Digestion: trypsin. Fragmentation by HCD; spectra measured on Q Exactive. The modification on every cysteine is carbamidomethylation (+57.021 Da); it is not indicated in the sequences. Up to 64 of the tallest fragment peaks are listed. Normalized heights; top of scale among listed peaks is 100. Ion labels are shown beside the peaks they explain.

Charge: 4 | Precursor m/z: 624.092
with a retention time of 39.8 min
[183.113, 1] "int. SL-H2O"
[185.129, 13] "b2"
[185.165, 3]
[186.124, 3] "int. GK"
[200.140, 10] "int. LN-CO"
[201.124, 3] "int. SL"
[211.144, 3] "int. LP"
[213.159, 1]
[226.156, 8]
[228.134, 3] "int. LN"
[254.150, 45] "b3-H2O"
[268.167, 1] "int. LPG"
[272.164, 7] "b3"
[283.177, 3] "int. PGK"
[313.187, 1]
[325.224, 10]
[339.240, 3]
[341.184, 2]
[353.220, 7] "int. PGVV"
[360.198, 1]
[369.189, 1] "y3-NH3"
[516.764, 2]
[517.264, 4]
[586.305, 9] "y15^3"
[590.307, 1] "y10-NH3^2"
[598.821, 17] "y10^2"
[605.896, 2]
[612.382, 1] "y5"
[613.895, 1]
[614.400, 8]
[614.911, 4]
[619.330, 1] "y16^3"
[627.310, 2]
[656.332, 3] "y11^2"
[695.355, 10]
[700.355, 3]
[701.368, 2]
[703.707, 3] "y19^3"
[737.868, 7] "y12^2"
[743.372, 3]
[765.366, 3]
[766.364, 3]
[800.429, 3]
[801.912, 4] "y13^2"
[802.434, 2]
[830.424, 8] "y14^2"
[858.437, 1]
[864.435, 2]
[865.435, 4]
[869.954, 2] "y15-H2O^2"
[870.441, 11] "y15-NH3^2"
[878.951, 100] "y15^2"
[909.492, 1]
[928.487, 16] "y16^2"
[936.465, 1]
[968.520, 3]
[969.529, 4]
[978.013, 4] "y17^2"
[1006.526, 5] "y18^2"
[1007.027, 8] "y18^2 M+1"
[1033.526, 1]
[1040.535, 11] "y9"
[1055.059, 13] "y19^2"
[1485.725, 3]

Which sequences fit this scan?
LASLPGVVPGKYDRPNGCLLNPR
Chance of being right: 99%
Competing matches: none found

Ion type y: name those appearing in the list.
y5, y9, y10, y11, y12, y13, y14, y15, y16, y17, y18 and y19.

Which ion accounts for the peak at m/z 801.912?
The peak at m/z 801.912 comes from y13^2, that is, the last 13 residues (KYDRPNGCLLNPR), charge 2+.